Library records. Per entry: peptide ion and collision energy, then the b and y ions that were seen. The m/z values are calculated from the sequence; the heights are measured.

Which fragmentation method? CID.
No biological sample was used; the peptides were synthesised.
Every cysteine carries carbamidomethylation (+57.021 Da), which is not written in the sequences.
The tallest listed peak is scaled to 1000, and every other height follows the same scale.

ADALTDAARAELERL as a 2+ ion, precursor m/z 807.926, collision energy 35
mz 714.894 intens 1000 y13 2+
mz 514.796 intens 290 y9 2+
mz 658.304 intens 150 b7
mz 742.379 intens 110 b14 2+
mz 530.330 intens 70 y4
mz 659.372 intens 70 y5
mz 1085.522 intens 70 b11
mz 1327.649 intens 60 b13
mz 730.409 intens 40 y6
mz 288.203 intens 30 y2
mz 417.246 intens 20 y3
mz 885.442 intens 20 b9
mz 572.309 intens 10 y10 2+
mz 1198.606 intens 10 b12

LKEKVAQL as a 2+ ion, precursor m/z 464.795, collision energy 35
mz 687.404 intens 1000 y6
mz 399.248 intens 740 b7 2+
mz 408.253 intens 590 y7 2+
mz 242.186 intens 290 b2
mz 797.488 intens 230 b7
mz 669.429 intens 180 b6
mz 598.392 intens 170 b5
mz 558.361 intens 140 y5
mz 371.229 intens 90 b3
mz 499.324 intens 60 b4
mz 331.198 intens 50 y3
mz 815.499 intens 50 y7
mz 260.160 intens 40 y2
mz 344.205 intens 30 y6 2+
mz 430.266 intens 30 y4
mz 299.700 intens 20 b5 2+
mz 335.218 intens 20 b6 2+

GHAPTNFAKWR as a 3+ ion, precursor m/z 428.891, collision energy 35
mz 545.793 intens 1000 y9 2+
mz 510.275 intens 667 y8 2+
mz 195.088 intens 413 b2
mz 266.125 intens 206 b3
mz 361.198 intens 143 y2
mz 489.293 intens 143 y3
mz 560.330 intens 143 y4
mz 578.268 intens 95 b6
mz 411.224 intens 63 y6 2+
mz 354.203 intens 48 y5 2+
mz 461.748 intens 48 y7 2+
mz 707.399 intens 48 y5
mz 175.119 intens 32 y1
mz 280.669 intens 32 y4 2+
mz 363.178 intens 32 b4
mz 725.337 intens 32 b7
mz 796.374 intens 32 b8
mz 821.442 intens 32 y6
mz 462.738 intens 16 b9 2+
mz 922.489 intens 16 y7

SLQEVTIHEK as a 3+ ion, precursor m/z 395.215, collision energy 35
mz 492.261 intens 1000 y8 2+
mz 201.123 intens 160 b2
mz 428.232 intens 70 y7 2+
mz 363.711 intens 40 y6 2+
mz 147.113 intens 30 y1
mz 314.177 intens 30 y5 2+
mz 548.803 intens 30 y9 2+
mz 329.182 intens 20 b3
mz 413.214 intens 20 y3
mz 627.346 intens 20 y5
mz 458.225 intens 10 b4
mz 526.298 intens 10 y4

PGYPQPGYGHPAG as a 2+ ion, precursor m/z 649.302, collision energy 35
mz 1054.474 intens 1000 b10
mz 640.309 intens 690 b6
mz 755.347 intens 670 y8
mz 611.786 intens 640 b12 2+
mz 980.458 intens 480 y10
mz 244.129 intens 430 y3
mz 527.741 intens 310 b10 2+
mz 543.256 intens 270 b5
mz 576.267 intens 200 b11 2+
mz 572.265 intens 150 y11 2+
mz 318.145 intens 140 b3
mz 438.210 intens 130 y5
mz 601.273 intens 100 y6
mz 490.733 intens 90 y10 2+
mz 917.415 intens 90 b9
mz 860.394 intens 70 b8
mz 658.294 intens 50 y7
mz 381.188 intens 30 y4
mz 697.330 intens 30 b7
mz 883.406 intens 30 y9
mz 1143.522 intens 30 y11
mz 415.198 intens 20 b4
mz 1200.543 intens 20 y12
mz 329.651 intens 10 y7 2+

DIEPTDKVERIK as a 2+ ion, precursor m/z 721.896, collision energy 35
mz 543.319 intens 1000 y9 2+
mz 664.383 intens 711 y11 2+
mz 772.504 intens 423 y6
mz 1085.631 intens 365 y9
mz 644.409 intens 173 y5
mz 607.841 intens 154 y10 2+
mz 648.843 intens 154 b11 2+
mz 592.301 intens 135 b10 2+
mz 545.341 intens 96 y4
mz 416.298 intens 77 y3
mz 671.288 intens 77 b6
mz 887.531 intens 58 y7
mz 1296.679 intens 58 b11
mz 229.118 intens 38 b2
mz 358.161 intens 38 b3
mz 386.756 intens 38 y6 2+
mz 898.452 intens 38 b8
mz 988.579 intens 38 y8
mz 1027.494 intens 38 b9
mz 1214.674 intens 38 y10
mz 494.793 intens 19 y8 2+
mz 556.261 intens 19 b5
mz 1183.595 intens 19 b10